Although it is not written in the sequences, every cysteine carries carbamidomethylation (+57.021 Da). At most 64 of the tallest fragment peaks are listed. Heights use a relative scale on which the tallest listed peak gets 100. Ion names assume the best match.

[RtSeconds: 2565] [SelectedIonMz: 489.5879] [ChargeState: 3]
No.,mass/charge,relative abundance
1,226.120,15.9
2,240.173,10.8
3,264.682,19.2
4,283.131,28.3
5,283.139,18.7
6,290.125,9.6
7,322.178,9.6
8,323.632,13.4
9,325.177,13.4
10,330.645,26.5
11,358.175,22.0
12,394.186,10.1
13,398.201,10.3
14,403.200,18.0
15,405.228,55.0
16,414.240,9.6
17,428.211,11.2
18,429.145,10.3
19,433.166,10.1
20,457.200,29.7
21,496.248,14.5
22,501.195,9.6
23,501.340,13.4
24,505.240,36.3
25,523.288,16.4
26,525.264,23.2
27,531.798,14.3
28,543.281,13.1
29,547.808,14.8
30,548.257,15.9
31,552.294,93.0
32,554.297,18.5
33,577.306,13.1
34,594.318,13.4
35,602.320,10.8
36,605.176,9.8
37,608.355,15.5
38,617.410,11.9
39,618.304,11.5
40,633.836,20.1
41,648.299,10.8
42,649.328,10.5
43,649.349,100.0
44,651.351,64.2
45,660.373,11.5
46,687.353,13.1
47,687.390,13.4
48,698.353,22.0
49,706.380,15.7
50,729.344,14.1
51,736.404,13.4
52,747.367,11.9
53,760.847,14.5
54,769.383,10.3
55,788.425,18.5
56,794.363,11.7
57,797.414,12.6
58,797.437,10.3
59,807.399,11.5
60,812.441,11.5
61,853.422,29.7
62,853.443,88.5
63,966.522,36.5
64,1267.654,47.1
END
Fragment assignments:
405.228,y3
552.294,y4
649.349,y5
325.177,y5²⁺
853.443,y7
966.522,y8
547.808,y9²⁺
633.836,y11²⁺
698.353,y12²⁺
Proposed peptide: AEGDKIGFPFVMR
Confidence: firm
Molecular formula: C67H103N17O18S; Calculated monoisotopic mass: 1465.7388 Da; Backbone bonds with an ion: 8 of 12; Residues whose order the peaks leave open: G3-D4, G7-F8, V11-R13

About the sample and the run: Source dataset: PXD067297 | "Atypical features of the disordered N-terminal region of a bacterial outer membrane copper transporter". Derived from Caulobacter vibrioides NA1000. Conditions of this sample: strain: NA1000; medium: PYE. Digestion: trypsin. Data were collected on timsTOF Pro.